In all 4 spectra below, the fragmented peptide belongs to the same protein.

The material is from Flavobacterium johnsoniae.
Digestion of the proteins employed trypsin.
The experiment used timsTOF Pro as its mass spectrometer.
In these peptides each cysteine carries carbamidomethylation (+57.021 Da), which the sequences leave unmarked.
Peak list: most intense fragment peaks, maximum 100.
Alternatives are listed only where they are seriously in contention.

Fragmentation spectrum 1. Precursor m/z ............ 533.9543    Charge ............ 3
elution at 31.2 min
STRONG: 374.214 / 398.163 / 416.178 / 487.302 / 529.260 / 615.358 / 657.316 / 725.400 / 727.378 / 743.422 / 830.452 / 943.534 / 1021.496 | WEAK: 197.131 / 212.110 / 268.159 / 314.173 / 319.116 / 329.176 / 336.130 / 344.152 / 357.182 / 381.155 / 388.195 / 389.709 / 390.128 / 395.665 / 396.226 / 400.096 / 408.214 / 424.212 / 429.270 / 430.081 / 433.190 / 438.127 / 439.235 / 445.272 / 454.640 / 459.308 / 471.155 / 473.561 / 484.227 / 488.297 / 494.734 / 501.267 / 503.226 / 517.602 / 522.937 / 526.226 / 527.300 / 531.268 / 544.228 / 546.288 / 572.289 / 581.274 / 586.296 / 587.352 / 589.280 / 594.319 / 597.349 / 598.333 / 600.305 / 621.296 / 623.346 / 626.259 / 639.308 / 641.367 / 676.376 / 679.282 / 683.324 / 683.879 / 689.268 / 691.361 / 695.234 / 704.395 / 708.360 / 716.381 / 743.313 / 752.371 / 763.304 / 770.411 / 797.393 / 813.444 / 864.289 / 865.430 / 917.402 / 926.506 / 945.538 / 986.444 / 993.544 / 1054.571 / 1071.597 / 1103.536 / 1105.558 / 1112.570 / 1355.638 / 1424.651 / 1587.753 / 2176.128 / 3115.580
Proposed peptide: SQEAIQLSQQLAQR, probability 99%
Identified fragments: 314.17 (internal EAI); 357.18 (y3-NH3); 374.21 (y3); 398.16 (b4-H2O); 416.18 (b4); 487.30 (y4); 501.27 (a5); 527.30 (y9-H2O^2+); 529.26 (b5); 598.33 (y5-NH3); 615.36 (y5); 639.31 (b6-H2O); 657.32 (b6); 683.88 (y12-H2O^2+); 743.42 (y6); 770.41 (b7); 830.45 (y7); 926.51 (y8-NH3); 943.53 (y8); 1054.57 (y9-NH3); 1071.60 (y9)

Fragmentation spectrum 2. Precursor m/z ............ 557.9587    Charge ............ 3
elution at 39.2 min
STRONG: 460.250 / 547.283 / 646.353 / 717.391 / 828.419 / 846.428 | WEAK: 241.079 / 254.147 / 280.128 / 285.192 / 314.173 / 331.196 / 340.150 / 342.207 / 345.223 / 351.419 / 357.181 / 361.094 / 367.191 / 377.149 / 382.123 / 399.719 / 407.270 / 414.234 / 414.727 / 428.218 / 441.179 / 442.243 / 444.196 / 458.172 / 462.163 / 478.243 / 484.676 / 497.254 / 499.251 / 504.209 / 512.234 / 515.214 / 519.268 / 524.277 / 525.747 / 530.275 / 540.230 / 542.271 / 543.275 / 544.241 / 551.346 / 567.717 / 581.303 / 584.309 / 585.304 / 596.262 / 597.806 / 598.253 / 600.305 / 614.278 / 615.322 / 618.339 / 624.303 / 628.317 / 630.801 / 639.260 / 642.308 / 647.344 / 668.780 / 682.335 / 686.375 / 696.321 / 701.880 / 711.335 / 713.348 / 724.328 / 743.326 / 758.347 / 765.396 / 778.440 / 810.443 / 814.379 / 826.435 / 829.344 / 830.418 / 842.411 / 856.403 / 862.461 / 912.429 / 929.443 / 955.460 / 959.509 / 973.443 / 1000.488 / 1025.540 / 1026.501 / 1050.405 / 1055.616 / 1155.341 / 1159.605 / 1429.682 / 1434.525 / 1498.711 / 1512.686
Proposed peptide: VVGQEEAIEAVSDAVR, probability 99%
Identified fragments: 314.17 (internal EAI); 345.22 (y3); 367.19 (b4-NH3); 442.24 (y4-H2O); 460.25 (y4); 547.28 (y5); 624.30 (b6-H2O); 642.31 (b6); 646.35 (y6); 696.32 (b7-NH3); 713.35 (b7); 717.39 (y7); 826.44 (b8); 828.42 (y8-H2O); 846.43 (y8); 955.46 (b9); 959.51 (y9); 1026.50 (b10); 1159.61 (y11)

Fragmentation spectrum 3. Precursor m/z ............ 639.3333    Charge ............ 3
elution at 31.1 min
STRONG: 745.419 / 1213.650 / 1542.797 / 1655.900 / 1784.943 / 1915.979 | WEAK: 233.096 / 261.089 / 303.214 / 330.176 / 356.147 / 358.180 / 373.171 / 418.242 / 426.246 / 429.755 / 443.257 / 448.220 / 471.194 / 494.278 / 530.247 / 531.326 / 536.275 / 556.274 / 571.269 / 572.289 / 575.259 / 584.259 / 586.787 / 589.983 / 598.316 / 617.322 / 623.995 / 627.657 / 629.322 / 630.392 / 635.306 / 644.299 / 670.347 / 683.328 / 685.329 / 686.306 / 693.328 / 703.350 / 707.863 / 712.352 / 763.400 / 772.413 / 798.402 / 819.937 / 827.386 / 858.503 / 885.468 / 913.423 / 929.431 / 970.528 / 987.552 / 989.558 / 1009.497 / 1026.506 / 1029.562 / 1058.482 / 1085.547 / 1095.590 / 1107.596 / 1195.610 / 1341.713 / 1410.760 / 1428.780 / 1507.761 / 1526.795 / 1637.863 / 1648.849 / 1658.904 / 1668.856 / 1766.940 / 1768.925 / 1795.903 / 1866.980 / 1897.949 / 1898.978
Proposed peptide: MEINSKPEELDVLDRK, probability 99%
Identified fragments: 233.10 (a2); 261.09 (b2); 303.21 (y2); 330.18 (internal NSK); 356.15 (internal PEE); 418.24 (y3); 429.76 (y7^2+); 471.19 (b4-NH3); 494.28 (y8^2+); 531.33 (y4); 575.26 (b5); 584.26 (internal PEELD); 598.32 (y10-H2O^2+); 630.39 (y5); 683.33 (internal PEELDV); 685.33 (b6-H2O); 693.33 (b12^2+); 703.35 (b6); 745.42 (y6); 763.40 (y13-NH3^2+); 819.94 (y14-NH3^2+); 858.50 (y7); 929.43 (b8); 970.53 (y8-NH3); 987.55 (y8); 1058.48 (b9); 1213.65 (y10); 1410.76 (y12-H2O); 1428.78 (y12); 1542.80 (y13); 1637.86 (y14-H2O); 1655.90 (y14); 1766.94 (y15-H2O); 1784.94 (y15); 1915.98 (prec)

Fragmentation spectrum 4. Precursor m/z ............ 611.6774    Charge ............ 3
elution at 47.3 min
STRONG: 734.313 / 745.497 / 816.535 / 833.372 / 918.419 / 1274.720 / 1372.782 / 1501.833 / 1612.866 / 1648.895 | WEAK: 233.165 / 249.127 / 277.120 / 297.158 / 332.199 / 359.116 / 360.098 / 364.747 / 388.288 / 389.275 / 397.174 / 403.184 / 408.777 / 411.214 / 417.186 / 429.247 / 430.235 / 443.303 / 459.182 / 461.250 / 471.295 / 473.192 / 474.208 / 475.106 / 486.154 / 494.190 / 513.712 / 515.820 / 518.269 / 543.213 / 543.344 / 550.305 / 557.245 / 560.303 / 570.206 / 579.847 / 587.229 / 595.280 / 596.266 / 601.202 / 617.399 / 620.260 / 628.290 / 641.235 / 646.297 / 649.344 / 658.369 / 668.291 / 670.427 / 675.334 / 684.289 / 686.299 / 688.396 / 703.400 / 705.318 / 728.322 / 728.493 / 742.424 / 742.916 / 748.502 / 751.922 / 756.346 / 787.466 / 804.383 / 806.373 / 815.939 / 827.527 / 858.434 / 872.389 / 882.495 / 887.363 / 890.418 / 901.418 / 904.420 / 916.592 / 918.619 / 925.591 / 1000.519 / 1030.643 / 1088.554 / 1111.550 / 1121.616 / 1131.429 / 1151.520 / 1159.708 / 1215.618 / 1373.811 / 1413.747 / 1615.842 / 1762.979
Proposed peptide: AIFEVDENVAPFILKK, probability 99%
Identified fragments: 277.12 (internal FE); 332.20 (b3); 388.29 (y3); 429.25 (internal APFI); 471.30 (internal PFIL); 550.31 (y14^3+); 560.30 (b5); 579.85 (y10^2+); 675.33 (b6); 745.50 (y6); 804.38 (b7); 815.94 (y14-H2O^2+); 816.54 (y7); 918.42 (b8); 1372.78 (y12); 1501.83 (y13); 1648.90 (y14)

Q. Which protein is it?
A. Chaperone protein ClpB (clpB, A0A1J7CHJ3).

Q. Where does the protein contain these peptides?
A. SQEAIQLSQQLAQR (10-23), AIFEVDENVAPFILKK (37-52), MEINSKPEELDVLDRK (401-416), VVGQEEAIEAVSDAVR (568-583).

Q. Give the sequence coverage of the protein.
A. 62/867 residues (7%).